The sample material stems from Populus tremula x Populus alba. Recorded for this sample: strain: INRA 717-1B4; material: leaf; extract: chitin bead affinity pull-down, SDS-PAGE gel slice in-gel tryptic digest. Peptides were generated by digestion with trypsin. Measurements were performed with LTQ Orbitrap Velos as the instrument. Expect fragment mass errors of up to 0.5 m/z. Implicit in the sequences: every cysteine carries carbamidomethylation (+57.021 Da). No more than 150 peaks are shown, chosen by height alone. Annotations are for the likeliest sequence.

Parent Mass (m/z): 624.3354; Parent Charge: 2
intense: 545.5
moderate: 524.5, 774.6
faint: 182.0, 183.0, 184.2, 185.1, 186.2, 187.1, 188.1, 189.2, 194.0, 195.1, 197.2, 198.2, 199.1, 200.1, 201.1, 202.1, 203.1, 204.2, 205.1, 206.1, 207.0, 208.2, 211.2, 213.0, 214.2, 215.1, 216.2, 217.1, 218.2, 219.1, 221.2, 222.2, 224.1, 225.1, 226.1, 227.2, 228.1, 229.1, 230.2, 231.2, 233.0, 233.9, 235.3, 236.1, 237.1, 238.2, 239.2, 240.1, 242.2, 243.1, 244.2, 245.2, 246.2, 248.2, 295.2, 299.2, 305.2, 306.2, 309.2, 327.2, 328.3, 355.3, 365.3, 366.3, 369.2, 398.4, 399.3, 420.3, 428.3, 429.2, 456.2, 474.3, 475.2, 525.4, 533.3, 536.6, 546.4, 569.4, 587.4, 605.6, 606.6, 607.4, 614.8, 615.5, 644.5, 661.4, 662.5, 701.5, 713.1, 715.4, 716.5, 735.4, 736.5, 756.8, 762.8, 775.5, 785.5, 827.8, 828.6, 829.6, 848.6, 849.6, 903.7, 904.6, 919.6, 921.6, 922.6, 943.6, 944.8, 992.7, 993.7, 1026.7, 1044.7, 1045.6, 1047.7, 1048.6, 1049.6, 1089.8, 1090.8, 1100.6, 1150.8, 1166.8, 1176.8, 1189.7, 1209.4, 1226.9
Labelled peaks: no ion series assigned
Best match: unknown
Neutral mass: 1246.656 Da